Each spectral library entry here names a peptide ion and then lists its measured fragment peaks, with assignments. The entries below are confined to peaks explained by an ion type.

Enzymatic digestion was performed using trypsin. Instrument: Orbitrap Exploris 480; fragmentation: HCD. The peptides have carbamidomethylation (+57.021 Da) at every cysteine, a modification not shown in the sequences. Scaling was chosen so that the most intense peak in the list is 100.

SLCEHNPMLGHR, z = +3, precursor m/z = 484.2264
102.0550 21 E immonium
110.0712 34 H immonium
133.0430 21 C(cam) immonium
173.1285 100 a2
175.1189 33 y1
201.1232 21 b2
369.1990 33 y3
481.2428 20 y8 2+
482.2851 44 y4
541.1819 15 CEHN internal
625.7803 47 y10 2+
710.3761 43 y6
741.2963 23 b6
824.4240 17 y7
Match probability: 99%

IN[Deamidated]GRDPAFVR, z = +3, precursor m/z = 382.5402
120.0808 13 F immonium
158.0929 3 y1-NH3
175.1190 19 y1
201.1237 7 a2
229.1194 4 b2
257.1622 3 y2-NH3
274.1866 5 y2
279.1377 2 b5 2+
295.1773 4 y5 2+
329.1552 6 N[Deamidated]GR internal
421.2562 11 y3
444.1830 14 N[Deamidated]GRD internal
459.2511 47 y8 2+
492.2937 3 y4
507.7606 4 y9-H2O 2+
508.2536 5 y9-NH3 2+
516.7648 100 y9 2+
557.2704 2 b5
589.3457 23 y5
704.3748 3 y6
Match probability: 99%

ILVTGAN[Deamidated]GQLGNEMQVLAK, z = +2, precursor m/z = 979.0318
101.0710 27 Q immonium
147.1124 22 y1
199.1801 39 a2
201.1236 24 y2-NH3
218.1496 28 y2
227.1752 100 b2
326.2442 24 b3
329.1815 19 VTGA internal
331.2335 24 y3
345.1409 31 TGAN[Deamidated] internal
816.4070 39 y16 2+
989.5116 87 y9
1102.5953 33 y10
1287.6698 32 y12
1402.7017 68 y13
1473.7482 25 y14
1530.7562 40 y15
1631.8102 38 y16
Match probability: 99%

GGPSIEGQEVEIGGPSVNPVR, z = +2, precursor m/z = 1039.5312
175.1187 13 y1
281.1239 14 b4-H2O
299.1357 8 b4
371.2404 18 y3
384.2252 9 a5
394.2083 31 b5-H2O
412.2181 12 b5
485.2833 23 y4
513.2643 5 a6
523.2509 15 b6-H2O
541.2598 9 b6
708.3314 7 b8-H2O
709.3185 5 b8-NH3
726.3420 6 b8
768.4377 16 y7
825.4572 26 y8
837.3736 7 b9-H2O
855.3821 10 b9
882.4786 100 y9
954.4493 14 b10
973.4901 5 y19-H2O 2+
982.5077 18 y19 2+
995.5654 38 y10
1030.5262 19 p-H2O 2+
1065.4791 6 b11-H2O
1083.4927 12 b11
1124.6039 60 y11
1178.5638 6 b12-H2O
1179.5491 4 b12-NH3
1196.5818 16 b12
1223.6761 35 y12
1352.7161 32 y13
1480.7827 12 y14
1520.7543 6 y15-NH3
1537.7981 53 y15
1593.7610 5 b17
1649.8124 4 y16-NH3
1666.8451 48 y16
Match probability: 99%